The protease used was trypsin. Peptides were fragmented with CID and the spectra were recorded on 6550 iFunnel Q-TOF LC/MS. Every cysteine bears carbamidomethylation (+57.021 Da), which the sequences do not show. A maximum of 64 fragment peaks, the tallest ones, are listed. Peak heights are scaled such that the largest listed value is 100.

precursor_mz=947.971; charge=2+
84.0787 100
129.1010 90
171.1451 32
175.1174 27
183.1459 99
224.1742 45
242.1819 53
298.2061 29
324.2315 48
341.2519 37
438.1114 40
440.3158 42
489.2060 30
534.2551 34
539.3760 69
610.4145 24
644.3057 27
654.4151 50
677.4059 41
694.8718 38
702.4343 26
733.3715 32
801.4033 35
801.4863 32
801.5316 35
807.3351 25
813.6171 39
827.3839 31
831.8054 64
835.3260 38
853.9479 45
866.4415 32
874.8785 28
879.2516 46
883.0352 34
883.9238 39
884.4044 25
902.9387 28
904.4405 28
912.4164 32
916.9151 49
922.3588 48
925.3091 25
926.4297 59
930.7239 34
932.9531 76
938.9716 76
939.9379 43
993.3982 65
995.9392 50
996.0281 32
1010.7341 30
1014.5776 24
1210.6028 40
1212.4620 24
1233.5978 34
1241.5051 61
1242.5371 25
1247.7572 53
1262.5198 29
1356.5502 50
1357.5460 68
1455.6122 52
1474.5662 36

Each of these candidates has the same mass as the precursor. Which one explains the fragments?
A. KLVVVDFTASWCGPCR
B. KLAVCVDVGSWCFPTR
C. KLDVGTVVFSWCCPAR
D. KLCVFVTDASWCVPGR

A.

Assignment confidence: 99%
Peak annotations:
* 175.1174 = y1
* 224.1742 = b2-H2O
* 242.1819 = b2
* 324.2315 = b3-NH3
* 341.2519 = b3
* 440.3158 = b4
* 654.4151 = b6
* 801.4863 = b7
* 827.3839 = y14(2+)
* 835.3260 = y6
* 883.9238 = y15(2+)
* 922.3588 = y7
* 938.9716 = p-H2O(2+)
* 993.3982 = y8
* 1241.5051 = y10
* 1356.5502 = y11
* 1357.5460 = y11+i
* 1455.6122 = y12